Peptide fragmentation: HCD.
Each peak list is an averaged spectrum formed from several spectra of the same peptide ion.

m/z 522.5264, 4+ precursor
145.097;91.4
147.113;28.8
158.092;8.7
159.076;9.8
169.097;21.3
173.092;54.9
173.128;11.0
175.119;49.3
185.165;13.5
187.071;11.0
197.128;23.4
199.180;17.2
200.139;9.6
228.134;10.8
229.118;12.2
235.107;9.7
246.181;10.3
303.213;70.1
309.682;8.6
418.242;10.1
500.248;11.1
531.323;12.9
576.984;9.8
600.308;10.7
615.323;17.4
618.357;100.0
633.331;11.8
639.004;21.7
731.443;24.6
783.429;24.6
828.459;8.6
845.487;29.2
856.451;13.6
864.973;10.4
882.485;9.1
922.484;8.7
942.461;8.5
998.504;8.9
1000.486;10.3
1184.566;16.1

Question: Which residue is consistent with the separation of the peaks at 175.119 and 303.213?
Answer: Peak-to-peak difference 128.094; matches lysine (K), residue mass 128.095.

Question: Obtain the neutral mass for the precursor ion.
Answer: Result 2086.076 Da; calc: (m/z − 1.00728) × 4.

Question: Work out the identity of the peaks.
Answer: y1 +R at 175.12, y2 +K at 303.21, y3 +D at 418.24, y4 +I at 531.32, y5 +S at 618.36, y5^2 at 309.68, y6 +I at 731.44, y7 +N at 845.49, y17^2 at 864.97, y17^3 at 576.98, y18^2 +D at 922.48, y18^3 at 615.32, y19^3 +A at 639.00, b2 +TA at 173.09, y1-NH3 at 158.09, y7-NH3 at 828.46, y17-NH3^2 at 856.45, a2 at 145.10, int TG at 159.08, int AD at 187.07, int NI-CO at 200.14, int NI at 228.13, int ID at 229.12

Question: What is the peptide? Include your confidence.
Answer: TAADSGRLPTGSGANISIDKR
Match confidence: almost certain, 99%